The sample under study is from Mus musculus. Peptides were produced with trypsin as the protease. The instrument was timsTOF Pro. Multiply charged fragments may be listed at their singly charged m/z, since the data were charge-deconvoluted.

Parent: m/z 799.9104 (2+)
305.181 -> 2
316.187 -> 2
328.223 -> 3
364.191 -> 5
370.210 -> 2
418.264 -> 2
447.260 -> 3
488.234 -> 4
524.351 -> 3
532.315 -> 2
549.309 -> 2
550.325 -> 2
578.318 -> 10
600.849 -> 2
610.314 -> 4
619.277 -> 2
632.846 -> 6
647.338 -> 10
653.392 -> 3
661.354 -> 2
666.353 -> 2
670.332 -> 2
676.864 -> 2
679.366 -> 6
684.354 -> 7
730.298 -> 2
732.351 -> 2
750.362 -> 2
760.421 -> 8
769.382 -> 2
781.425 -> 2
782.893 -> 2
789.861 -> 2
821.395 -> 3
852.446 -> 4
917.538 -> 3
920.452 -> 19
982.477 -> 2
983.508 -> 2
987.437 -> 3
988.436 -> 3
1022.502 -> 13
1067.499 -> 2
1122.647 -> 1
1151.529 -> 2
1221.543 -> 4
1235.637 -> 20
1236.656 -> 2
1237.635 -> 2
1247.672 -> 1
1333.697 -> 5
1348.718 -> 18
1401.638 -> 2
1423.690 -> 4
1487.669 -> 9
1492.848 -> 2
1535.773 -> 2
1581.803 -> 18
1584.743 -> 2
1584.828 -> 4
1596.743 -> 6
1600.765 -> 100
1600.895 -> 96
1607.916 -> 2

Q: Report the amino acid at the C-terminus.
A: Residue: lysine (K).

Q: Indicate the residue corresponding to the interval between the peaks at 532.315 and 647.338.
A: The spacing comes out at 115.023. That corresponds to aspartate (D), residue mass 115.027.

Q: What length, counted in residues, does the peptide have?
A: It has 13 residues.

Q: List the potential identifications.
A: SYIK[hydroxyisobutyryl]TC[Carbamidomethyl]LDNLASK (90%)

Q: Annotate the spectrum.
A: 305.181 y3 | 364.191 b3 | 418.264 y4 | 532.315 y5 | 550.325 a4 | 578.318 b4 | 647.338 y6 | 661.354 b5-H2O | 666.353 y11-NH3++ | 679.366 b5 | 760.421 y7 | 821.395 b6-H2O | 920.452 y8 | 1067.499 b8 | 1235.637 y10 | 1348.718 y11

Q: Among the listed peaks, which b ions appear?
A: b3, b4, b5 and b8.

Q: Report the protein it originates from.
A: Ras GTPase-activating-like protein IQGAP1 (Iqgap1, Q9JKF1), residues 1529 to 1541.